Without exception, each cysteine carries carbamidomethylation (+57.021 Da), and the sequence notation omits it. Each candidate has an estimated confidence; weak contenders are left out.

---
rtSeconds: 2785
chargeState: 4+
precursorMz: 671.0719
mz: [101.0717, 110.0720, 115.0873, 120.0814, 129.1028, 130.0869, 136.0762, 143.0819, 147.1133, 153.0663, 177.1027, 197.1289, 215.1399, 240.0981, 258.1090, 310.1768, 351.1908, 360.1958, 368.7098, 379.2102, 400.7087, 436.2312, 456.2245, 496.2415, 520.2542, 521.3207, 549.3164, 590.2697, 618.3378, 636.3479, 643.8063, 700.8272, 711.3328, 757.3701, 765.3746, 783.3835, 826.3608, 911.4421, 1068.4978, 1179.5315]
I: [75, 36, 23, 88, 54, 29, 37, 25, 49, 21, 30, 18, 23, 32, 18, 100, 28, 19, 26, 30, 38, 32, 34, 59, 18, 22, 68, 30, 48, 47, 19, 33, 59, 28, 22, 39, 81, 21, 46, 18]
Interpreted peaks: 147.1133 is y1 +K, 310.1768 is y2 +Y, 496.2415 is y4 +GE, 711.3328 is y6 +SQ, 826.3608 is y7 +D, 1068.4978 is y8 +K[GG], 700.8272 is y11^2+ +GFQ, 757.3701 is y12^2+ +I, 143.0819 is b2 +AA, 379.2102 is b4 +VH, 436.2312 is b5 +G, 549.3164 is b6 +L, 636.3479 is b7 +S, 783.3835 is b8 +M[Oxidation], 911.4421 is b9 +Q, 456.2245 is b9^2+, 520.2542 is b10^2+ +Q, 129.1028 is y1-H2O, 130.0869 is y1-NH3, 1179.5315 is y9-NH3, 590.2697 is y9-NH3^2+, 618.3378 is b7-H2O, 765.3746 is b8-H2O, 115.0873 is a2, 521.3207 is a6, 240.0981 is int. QE-H2O, 258.1090 is int. QE, 101.0717 is imm. Q, 110.0720 is imm. H, 120.0814 is imm. F, 136.0762 is imm. Y
ID: AAVHGLSM[Oxidation]QQEIGFQK[GG]DSQGEYK (confidence 99%)
Mods: oxidation on M8 and a diglycine remnant of ubiquitin on K16
Precursor error: +1.3 ppm
Intensity explained: 85%
Bonds covered: 16 of 22
Protein match: DNA polymerase epsilon catalytic subunit A (POLE, Q07864)
Precursor neutral mass: 2680.258 Da
Order not shown by the fragments: V3-H4, G13-Q15, S18-Q19, G20-E21

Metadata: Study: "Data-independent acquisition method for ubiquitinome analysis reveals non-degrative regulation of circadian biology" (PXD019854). organism=Homo sapiens. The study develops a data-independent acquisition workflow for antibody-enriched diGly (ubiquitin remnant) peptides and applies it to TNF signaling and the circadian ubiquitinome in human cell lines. The sample: strain: U2OS; material: cells; treatment: MG132 (proteasome inhibitor); dose: 10 µM; time: 4 h; medium: DMEM with 10% fetal bovine serum; extract: diGly (K-ε-GG) antibody enrichment; fraction: pool P2. The proteins were cleaved with trypsin. The measurements used Q Exactive as the mass spectrometer and HCD for fragmentation.